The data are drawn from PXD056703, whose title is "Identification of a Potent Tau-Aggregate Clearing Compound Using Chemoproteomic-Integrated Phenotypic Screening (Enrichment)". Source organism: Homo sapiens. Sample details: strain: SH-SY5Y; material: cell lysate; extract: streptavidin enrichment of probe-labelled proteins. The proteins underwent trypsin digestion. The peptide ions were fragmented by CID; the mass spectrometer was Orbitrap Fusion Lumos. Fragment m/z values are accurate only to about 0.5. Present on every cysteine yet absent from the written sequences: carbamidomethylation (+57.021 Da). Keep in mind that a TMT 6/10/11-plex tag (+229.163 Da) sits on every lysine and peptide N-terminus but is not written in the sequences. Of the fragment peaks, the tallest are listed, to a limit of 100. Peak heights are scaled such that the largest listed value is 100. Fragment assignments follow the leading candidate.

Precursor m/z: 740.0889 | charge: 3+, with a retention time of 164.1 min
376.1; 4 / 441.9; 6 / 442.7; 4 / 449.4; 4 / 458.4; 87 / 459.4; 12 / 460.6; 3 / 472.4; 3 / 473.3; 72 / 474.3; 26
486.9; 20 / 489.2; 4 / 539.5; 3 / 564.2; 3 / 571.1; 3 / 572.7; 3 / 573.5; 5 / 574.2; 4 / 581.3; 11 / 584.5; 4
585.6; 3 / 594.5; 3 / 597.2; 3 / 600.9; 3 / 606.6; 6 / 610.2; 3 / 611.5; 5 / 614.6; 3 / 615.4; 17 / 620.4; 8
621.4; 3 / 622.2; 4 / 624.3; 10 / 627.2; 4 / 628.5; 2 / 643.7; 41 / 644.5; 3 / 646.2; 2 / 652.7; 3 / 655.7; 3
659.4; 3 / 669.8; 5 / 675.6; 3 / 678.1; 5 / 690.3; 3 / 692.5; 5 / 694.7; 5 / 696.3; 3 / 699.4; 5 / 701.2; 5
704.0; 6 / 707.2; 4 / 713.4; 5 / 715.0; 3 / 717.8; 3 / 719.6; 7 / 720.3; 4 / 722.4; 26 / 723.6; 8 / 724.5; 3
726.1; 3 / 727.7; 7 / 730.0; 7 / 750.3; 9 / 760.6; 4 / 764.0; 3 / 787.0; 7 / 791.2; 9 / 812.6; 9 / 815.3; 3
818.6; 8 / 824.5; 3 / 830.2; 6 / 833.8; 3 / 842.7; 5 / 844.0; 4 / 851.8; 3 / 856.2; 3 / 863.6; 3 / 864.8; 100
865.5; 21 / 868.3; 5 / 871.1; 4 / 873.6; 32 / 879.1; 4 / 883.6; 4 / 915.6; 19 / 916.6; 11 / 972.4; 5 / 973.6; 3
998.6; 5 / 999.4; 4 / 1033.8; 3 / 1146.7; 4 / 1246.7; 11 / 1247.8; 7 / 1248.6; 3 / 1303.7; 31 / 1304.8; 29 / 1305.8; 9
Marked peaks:
473.3	y2
620.4	y3
818.6	y5
915.6	y6
458.4	y6++
486.9	y7++
883.6	b6
998.6	b7
1246.7	b9
624.3	b9++
1303.7	b10
873.6	b14++
865.5	b6-H2O
643.7	b10-H2O++
791.2	b13-H2O++
864.8	b14-H2O++
474.3	y2 M+1
621.4	y3 M+1
916.6	y6 M+1
999.4	b7 M+1
1247.8	b9 M+1
1304.8	b10 M+1
Hits:
#1 ALQDLLDFTGPPTFPK, 0.99
Mods: only the fixed ones | Calculated monoisotopic mass: 2217.2451 Da | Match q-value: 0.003 | Protein match: MAP7 domain-containing protein 2 (MAP7D2, Q96T17) | Residues: 685-700 | Organism: Homo sapiens | Residues the ladder does not order: A1-L6, F8-T9, P12-T13, P15-K16